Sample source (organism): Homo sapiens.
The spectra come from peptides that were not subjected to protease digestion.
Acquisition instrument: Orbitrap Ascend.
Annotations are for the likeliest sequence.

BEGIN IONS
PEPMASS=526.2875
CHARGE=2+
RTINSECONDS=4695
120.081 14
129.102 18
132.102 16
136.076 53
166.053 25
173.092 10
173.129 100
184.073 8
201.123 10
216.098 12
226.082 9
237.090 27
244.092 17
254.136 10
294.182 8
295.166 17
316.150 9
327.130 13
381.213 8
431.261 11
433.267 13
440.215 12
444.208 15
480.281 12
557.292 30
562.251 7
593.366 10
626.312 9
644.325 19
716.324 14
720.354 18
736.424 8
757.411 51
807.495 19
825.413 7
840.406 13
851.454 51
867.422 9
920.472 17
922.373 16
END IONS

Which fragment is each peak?
173.13 [a_2], 136.08 [imm. Y], 757.41 [b_7], 851.45 [y_7], 644.33 [b_6], 920.47 [b_8], 295.17 [y_2], 132.10 [y_1], 444.21 [int. DAKE], 201.12 [b_2], 316.15 [b_3], 626.31 [b_6-H2O], 736.42 [y_6]

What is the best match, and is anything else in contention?
SLDAKEIYL [0.99]
Probably mixed in: NETLIVSKF, 2+, precursor 525.80. Ions: 244.09 [b_2], 294.18 [y_2], 381.21 [y_3], 480.28 [y_4], 593.37 [y_5], 807.50 [y_7]